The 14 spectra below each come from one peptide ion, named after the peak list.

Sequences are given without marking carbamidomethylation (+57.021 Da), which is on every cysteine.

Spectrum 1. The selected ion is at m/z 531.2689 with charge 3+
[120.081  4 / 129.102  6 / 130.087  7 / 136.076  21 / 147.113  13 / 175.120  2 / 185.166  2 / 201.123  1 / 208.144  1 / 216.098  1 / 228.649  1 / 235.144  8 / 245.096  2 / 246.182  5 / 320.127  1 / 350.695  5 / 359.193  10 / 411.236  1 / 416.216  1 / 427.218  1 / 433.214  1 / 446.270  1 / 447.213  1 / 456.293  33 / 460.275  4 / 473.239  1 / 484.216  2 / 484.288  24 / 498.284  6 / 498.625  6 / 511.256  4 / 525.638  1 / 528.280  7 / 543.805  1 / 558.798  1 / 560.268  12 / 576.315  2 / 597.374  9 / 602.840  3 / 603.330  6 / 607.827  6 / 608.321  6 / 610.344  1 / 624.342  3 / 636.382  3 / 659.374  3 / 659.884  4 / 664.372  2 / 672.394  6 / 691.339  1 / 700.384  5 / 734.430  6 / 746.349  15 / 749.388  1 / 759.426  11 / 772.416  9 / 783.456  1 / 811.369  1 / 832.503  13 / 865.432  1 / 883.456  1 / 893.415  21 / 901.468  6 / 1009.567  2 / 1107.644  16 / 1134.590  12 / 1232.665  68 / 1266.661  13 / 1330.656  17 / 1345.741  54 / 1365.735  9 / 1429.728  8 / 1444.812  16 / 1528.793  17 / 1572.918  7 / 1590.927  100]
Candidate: QISQAYEVLSNPDK 0.99
Modifications: none
Error: -2.6 ppm
Matched intensity: 17%
Precursor neutral mass: 1590.785 Da
Order not shown by the fragments: Q1-A5, V8-L9
Peak annotations:
- 129.102: y1-H2O
- 130.087: y1-NH3
- 136.076: imm(Y)
- 147.113: y1
- 359.193: y3
- 473.239: y4
- 511.256: b5-NH3
- 528.280: b5
- 560.268: y5
- 691.339: b6
- 772.416: y7
- 883.456: y8-H2O
- 901.468: y8
- 1330.656: b12

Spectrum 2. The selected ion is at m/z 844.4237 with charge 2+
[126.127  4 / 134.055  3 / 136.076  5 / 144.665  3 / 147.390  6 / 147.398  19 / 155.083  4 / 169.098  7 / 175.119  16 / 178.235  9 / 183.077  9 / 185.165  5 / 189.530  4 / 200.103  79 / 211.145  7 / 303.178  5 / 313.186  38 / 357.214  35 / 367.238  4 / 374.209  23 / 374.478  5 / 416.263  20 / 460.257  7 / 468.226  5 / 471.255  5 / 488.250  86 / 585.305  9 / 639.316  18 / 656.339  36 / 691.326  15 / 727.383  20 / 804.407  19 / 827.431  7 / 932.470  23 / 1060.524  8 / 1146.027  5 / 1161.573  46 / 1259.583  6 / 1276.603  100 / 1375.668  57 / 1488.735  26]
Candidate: AQLVDTQQLCDIQR 0.99
Modifications: only the fixed ones
Error: -1.8 ppm
Matched intensity: 59%
From protein: BMP and activin membrane-bound inhibitor homolog isoform X1 (LOC113499106, A0A7E5W3S5)
Precursor neutral mass: 1686.833 Da
Order not shown by the fragments: A1-Q2, C10-D11
Peak annotations:
- 175.119: y1
- 183.077: b2-NH3
- 200.103: b2
- 303.178: y2
- 313.186: b3
- 416.263: y3
- 471.255: int(TQQL)
- 691.326: y5
- 804.407: y6
- 932.470: y7
- 1060.524: y8
- 1161.573: y9
- 1259.583: y10-NH3
- 1276.603: y10
- 1375.668: y11
- 1488.735: y12

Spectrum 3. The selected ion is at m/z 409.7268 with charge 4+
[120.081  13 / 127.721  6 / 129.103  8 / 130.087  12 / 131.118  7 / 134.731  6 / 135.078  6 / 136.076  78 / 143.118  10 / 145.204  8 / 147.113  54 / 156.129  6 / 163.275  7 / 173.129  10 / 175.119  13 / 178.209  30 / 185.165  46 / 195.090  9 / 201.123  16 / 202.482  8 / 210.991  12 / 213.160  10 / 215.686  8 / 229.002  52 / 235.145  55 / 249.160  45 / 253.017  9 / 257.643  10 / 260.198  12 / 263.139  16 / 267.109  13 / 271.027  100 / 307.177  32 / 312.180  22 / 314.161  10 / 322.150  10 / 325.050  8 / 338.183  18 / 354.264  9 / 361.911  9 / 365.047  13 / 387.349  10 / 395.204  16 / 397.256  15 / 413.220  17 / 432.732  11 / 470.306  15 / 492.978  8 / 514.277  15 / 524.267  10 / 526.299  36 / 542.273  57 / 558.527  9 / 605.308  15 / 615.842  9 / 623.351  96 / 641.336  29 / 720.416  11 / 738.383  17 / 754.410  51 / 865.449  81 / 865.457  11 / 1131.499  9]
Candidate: TVHGFVLQEVEHIK 0.99
Modifications: none
Error: +0.0 ppm
Matched intensity: 30%
Precursor neutral mass: 1634.878 Da
Order not shown by the fragments: T1-V2, L7-V10
Peak annotations:
- 120.081: imm(F)
- 129.103: y1-H2O
- 130.087: y1-NH3
- 147.113: y1
- 173.129: a2
- 201.123: b2
- 260.198: y2
- 338.183: b3
- 395.204: b4
- 397.256: y3
- 514.277: a5
- 524.267: b5-H2O
- 526.299: y4
- 542.273: b5
- 641.336: b6
- 865.449: y7-NH3
- 865.457: b8-NH3

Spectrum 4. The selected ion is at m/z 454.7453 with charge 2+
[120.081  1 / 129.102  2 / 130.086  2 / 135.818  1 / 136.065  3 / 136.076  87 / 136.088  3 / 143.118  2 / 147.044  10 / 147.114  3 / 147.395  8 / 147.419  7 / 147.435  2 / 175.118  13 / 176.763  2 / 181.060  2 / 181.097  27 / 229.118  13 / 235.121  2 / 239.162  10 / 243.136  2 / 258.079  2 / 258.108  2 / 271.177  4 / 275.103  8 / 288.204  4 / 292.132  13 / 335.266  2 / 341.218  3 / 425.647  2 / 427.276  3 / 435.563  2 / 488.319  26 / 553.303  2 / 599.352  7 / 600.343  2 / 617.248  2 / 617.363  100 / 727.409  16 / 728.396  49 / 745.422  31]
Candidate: YQETVLR 0.95
Modifications: none
Error: -0.3 ppm
Matched intensity: 75%
Precursor neutral mass: 907.476 Da
Order not shown by the fragments: T4-V5
Peak annotations:
- 136.076: imm(Y)
- 175.118: y1
- 258.108: int(QE)
- 271.177: y2-NH3
- 275.103: b2-NH3
- 288.204: y2
- 292.132: b2
- 488.319: y4
- 599.352: y5-H2O
- 600.343: y5-NH3
- 617.363: y5
- 727.409: y6-H2O
- 728.396: y6-NH3
- 745.422: y6

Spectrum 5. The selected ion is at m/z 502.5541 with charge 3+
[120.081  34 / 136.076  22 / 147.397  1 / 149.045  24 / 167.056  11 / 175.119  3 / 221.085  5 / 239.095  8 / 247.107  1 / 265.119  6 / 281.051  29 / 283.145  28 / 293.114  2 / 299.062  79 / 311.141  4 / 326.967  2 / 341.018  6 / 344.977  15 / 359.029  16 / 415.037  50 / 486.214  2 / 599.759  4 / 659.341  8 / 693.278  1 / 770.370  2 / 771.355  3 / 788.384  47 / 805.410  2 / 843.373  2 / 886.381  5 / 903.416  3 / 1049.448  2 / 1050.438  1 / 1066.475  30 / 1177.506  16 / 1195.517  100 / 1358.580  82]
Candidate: FYEYDERPACR 0.99
Modifications: only the fixed ones
Error: -0.0 ppm
Matched intensity: 61%
Precursor neutral mass: 1504.640 Da
Order not shown by the fragments: R7-C10
Peak annotations:
- 120.081: imm(F)
- 136.076: imm(Y)
- 175.119: y1
- 265.119: int(YE-CO)
- 283.145: a2
- 293.114: int(YE)
- 311.141: b2
- 486.214: y4-NH3
- 659.341: y5
- 770.370: y6-H2O
- 771.355: y6-NH3
- 788.384: y6
- 886.381: y7-NH3
- 903.416: y7
- 1049.448: y8-NH3
- 1066.475: y8
- 1177.506: y9-H2O
- 1195.517: y9
- 1358.580: y10

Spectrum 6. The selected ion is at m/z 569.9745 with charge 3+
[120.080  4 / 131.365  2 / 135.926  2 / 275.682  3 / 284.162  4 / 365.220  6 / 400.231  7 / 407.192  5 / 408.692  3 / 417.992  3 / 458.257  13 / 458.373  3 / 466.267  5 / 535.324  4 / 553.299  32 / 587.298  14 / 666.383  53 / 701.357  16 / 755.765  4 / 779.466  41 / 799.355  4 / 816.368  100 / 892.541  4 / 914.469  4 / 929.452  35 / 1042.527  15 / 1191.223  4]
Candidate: RGMLENDLLLSTFAK 0.99
Modifications: none
Error: -0.5 ppm
Matched intensity: 80%
Precursor neutral mass: 1706.902 Da
Order not shown by the fragments: R1-L4, N6-D7, F13-K15
Peak annotations:
- 120.080: imm(F)
- 365.220: y3
- 407.192: int(STFA)
- 408.692: b7(2+)
- 458.257: b4
- 466.267: y4
- 553.299: y5
- 587.298: b5
- 666.383: y6
- 779.466: y7
- 816.368: b7
- 929.452: b8

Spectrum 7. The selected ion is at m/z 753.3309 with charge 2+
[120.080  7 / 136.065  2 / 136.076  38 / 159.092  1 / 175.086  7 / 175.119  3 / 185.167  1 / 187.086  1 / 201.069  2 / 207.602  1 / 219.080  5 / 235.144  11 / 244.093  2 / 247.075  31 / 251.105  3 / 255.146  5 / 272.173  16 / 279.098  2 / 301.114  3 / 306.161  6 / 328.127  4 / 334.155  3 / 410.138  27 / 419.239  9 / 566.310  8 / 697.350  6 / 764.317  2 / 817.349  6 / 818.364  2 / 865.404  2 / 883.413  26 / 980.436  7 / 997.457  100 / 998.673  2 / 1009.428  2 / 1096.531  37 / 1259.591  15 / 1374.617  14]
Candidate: MDYVNEGMFFPR 0.99
Modifications: none
Error: -0.4 ppm
Matched intensity: 87%
From protein: Motile sperm domain-containing protein 2-like (LOC113508904, A0A7E5X5J5)
Precursor neutral mass: 1504.647 Da
Order not shown by the fragments: E6-G7
Peak annotations:
- 120.080: imm(F)
- 136.076: imm(Y)
- 175.119: y1
- 219.080: a2
- 244.093: int(NE)
- 247.075: b2
- 251.105: int(DY-CO)
- 255.146: y2-NH3
- 272.173: y2
- 279.098: int(DY)
- 301.114: int(NEG)
- 410.138: b3
- 419.239: y3
- 566.310: y4
- 697.350: y5
- 865.404: y7-H2O
- 883.413: y7
- 980.436: y8-NH3
- 997.457: y8
- 1096.531: y9
- 1259.591: y10
- 1374.617: y11

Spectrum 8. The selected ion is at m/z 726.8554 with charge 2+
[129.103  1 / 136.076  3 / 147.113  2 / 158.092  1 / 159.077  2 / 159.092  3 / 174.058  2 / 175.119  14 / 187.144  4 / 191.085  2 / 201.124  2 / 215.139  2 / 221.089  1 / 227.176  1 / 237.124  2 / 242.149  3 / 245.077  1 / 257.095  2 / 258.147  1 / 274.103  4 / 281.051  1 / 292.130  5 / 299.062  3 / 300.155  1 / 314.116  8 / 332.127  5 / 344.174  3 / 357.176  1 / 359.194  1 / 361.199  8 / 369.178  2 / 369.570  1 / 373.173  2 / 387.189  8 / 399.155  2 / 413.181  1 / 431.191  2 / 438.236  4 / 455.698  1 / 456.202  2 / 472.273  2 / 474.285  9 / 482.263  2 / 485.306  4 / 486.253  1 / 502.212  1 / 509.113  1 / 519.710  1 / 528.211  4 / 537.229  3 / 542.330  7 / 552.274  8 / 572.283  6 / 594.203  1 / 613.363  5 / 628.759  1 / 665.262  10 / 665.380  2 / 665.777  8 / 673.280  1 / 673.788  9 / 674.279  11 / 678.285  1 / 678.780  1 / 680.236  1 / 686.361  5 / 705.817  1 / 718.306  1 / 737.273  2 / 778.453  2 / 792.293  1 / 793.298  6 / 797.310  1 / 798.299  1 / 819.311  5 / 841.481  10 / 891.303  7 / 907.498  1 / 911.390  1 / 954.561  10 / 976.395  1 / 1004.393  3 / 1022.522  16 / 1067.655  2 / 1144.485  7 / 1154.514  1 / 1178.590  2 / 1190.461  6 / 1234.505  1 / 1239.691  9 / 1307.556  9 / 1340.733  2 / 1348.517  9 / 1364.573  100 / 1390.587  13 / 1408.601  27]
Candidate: [Acetyl]-MTGVDEIINYQK 0.90
Modifications: acetylation on the N-terminus
Error: -0.3 ppm
Matched intensity: 13%
From protein: J domain-containing protein (LOC113497583, A0A7E5VXB8)
Precursor neutral mass: 1451.696 Da
Order not shown by the fragments: Y10-Q11
Peak annotations:
- 129.103: y1-H2O
- 136.076: imm(Y)
- 147.113: y1
- 174.058: b1
- 257.095: b2-H2O
- 258.147: y2-NH3
- 314.116: b3-H2O
- 332.127: b3
- 413.181: b4-H2O
- 431.191: b4
- 438.236: y3
- 528.211: b5-H2O
- 552.274: y4
- 778.453: y6
- 907.498: y7
- 1022.522: y8
- 1178.590: y10

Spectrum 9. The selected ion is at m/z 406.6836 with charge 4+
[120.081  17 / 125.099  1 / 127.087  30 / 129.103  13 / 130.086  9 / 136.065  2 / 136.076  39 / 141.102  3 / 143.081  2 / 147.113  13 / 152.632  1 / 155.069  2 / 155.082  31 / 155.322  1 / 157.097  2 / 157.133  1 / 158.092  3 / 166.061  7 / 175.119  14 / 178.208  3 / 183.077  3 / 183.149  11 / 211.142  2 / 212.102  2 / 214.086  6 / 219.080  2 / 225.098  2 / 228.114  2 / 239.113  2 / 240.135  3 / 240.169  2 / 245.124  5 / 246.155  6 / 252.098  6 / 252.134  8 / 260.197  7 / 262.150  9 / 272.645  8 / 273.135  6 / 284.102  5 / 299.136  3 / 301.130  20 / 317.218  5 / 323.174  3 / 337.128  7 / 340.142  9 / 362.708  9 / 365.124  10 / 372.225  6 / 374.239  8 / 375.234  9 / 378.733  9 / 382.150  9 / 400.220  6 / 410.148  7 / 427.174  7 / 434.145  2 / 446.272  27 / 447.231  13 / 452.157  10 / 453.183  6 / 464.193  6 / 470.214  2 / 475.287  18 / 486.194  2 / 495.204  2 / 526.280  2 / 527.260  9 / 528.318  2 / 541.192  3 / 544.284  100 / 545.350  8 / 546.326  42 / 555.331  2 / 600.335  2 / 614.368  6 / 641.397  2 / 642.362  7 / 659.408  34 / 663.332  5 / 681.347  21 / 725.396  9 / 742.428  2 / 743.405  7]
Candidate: NFHSMYYHPSNAR 0.90
Modifications: none
Error: +0.3 ppm
Matched intensity: 33%
Precursor neutral mass: 1622.705 Da
Order not shown by the fragments: N1-Y7, S10-N11
Peak annotations:
- 120.081: imm(F)
- 136.076: imm(Y)
- 158.092: y1-NH3
- 175.119: y1
- 246.155: y2
- 272.645: y5(2+)
- 299.136: int(PSN)
- 382.150: b3-NH3
- 447.231: y4
- 464.193: int(YYH)
- 527.260: y5-NH3
- 544.284: y5
- 663.332: y6-H2O
- 681.347: y6

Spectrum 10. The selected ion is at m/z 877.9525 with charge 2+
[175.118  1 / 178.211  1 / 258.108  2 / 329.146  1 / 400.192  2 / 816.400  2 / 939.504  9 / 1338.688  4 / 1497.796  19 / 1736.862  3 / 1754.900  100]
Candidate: AADAAPYRPPPPFAASR 0.90
Modifications: none
Error: +0.3 ppm
Matched intensity: 97%
Precursor neutral mass: 1753.890 Da
Order not shown by the fragments: A1-D3, A5-R8, P9-S16
Peak annotations:
- 175.118: y1
- 258.108: b3
- 329.146: b4
- 400.192: b8-NH3(2+)
- 816.400: b8
- 939.504: y9
- 1338.688: y12-NH3
- 1497.796: y14
- 1754.900: precursor

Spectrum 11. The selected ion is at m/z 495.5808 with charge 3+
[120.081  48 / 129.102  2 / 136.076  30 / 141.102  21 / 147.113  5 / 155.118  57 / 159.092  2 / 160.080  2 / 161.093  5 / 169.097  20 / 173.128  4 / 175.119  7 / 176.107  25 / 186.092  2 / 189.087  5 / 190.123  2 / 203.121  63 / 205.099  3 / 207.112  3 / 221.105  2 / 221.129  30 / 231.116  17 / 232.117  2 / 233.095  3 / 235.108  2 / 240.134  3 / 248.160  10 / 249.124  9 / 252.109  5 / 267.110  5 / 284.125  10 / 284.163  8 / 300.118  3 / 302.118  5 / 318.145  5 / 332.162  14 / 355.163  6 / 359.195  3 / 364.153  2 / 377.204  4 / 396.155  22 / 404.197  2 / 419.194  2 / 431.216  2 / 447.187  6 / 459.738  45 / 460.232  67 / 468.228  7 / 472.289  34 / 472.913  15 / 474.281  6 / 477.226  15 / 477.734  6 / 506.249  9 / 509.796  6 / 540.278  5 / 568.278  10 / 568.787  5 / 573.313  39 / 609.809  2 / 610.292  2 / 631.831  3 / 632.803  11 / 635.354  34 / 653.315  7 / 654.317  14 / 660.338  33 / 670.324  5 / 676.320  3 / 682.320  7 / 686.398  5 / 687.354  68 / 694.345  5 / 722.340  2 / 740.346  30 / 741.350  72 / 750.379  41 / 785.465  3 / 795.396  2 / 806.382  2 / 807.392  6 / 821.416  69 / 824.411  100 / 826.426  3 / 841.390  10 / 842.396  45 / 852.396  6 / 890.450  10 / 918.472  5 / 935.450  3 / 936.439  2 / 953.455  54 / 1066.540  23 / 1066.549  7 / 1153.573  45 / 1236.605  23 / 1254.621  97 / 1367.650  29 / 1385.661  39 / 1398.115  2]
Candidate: VMTSIEHNIGNNR 0.99
Modifications: none
Error: +0.3 ppm
Matched intensity: 44%
From protein: U4/U6 small nuclear ribonucleoprotein Prp31 (LOC113504382, A0A7E5WNU7)
Precursor neutral mass: 1483.721 Da
Order not shown by the fragments: G10-N12
Peak annotations:
- 161.093: int(TS-CO)
- 175.119: y1
- 189.087: int(TS)
- 203.121: a2
- 205.099: int(MT-CO)
- 231.116: b2
- 233.095: int(MT)
- 252.109: int(HN)
- 267.110: int(EH)
- 332.162: b3
- 404.197: y7-NH3(2+)
- 419.194: b4
- 431.216: int(TSIE)
- 460.232: y4
- 468.228: y8-H2O(2+)
- 573.313: y5
- 670.324: y6-NH3
- 687.354: y6
- 807.392: y7-NH3
- 824.411: y7
- 935.450: y8-H2O
- 953.455: y8
- 1066.540: y9
- 1153.573: y10
- 1236.605: y11-H2O
- 1254.621: y11
- 1367.650: y12-H2O
- 1385.661: y12

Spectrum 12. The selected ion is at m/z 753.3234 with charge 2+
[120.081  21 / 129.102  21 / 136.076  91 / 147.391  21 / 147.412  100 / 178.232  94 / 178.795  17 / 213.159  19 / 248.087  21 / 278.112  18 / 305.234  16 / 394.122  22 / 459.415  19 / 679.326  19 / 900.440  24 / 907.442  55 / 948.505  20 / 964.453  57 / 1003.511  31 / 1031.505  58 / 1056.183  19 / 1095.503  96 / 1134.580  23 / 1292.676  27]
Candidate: RM[Oxidation]DFLLDGMYND 0.90
Modifications: oxidation on M2
Error: -0.3 ppm
Matched intensity: 48%
Precursor neutral mass: 1504.632 Da
Order not shown by the fragments: R1-L5, L6-D7, N11-D12
Peak annotations:
- 120.081: imm(F)
- 136.076: imm(Y)
- 248.087: y2
- 394.122: y3-NH3
- 679.326: b5
- 907.442: b7
- 964.453: b8
- 1031.505: b9-CH4SO
- 1095.503: b9

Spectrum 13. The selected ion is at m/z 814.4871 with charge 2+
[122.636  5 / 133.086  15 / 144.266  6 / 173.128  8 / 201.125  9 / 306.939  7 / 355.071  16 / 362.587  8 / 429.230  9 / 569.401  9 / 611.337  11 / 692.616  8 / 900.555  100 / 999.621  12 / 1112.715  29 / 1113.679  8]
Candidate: TVTDVLVPSFPILVK 0.90
Modifications: none
Error: +0.0 ppm
Matched intensity: 69%
From protein: Exopolyphosphatase PRUNE1 (LOC113491632, A0A7E5V895)
Precursor neutral mass: 1626.960 Da
Order not shown by the fragments: T1-V2, T3-V5, P8-F10, P11-K15
Peak annotations:
- 173.128: a2
- 201.125: b2
- 569.401: y5
- 611.337: b6-H2O
- 900.555: y8
- 999.621: y9
- 1112.715: y10

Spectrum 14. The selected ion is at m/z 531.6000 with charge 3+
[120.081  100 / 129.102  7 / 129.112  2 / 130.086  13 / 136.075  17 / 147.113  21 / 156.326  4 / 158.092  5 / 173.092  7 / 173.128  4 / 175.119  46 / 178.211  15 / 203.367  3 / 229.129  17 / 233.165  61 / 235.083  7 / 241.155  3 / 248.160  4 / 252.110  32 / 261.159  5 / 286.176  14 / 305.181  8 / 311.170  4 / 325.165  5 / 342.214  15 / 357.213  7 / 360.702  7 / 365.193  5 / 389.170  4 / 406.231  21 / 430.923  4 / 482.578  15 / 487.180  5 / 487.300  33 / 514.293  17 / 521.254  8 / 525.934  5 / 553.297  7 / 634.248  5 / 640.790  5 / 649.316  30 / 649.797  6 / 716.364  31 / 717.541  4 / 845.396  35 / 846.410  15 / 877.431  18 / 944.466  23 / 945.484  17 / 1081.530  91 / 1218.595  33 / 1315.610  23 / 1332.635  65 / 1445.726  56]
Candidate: FLNHHVEYFTGTK 0.99
Modifications: none
Error: -0.1 ppm
Matched intensity: 73%
Precursor neutral mass: 1591.778 Da
Order not shown by the fragments: none
Peak annotations:
- 120.081: imm(F)
- 129.102: y1-H2O
- 130.086: y1-NH3
- 136.075: imm(Y)
- 147.113: y1
- 233.165: a2
- 248.160: y2
- 252.110: int(NH)
- 261.159: b2
- 305.181: y3
- 325.165: b5(2+)
- 365.193: int(LNH)
- 389.170: int(NHH)
- 406.231: y4
- 482.578: y12(3+)
- 525.934: precursor-NH3(3+)
- 553.297: y5
- 649.316: b5
- 716.364: y6
- 845.396: y7
- 877.431: b7
- 944.466: y8
- 1081.530: y9
- 1218.595: y10
- 1315.610: y11-NH3
- 1332.635: y11
- 1445.726: y12

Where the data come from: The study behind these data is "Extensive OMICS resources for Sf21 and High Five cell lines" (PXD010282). Species listed for the study: Spodoptera frugiperda and Trichoplusia ni. Proteolysis was carried out with trypsin. The software merged each recognised isotope cluster into one peak at charge 1.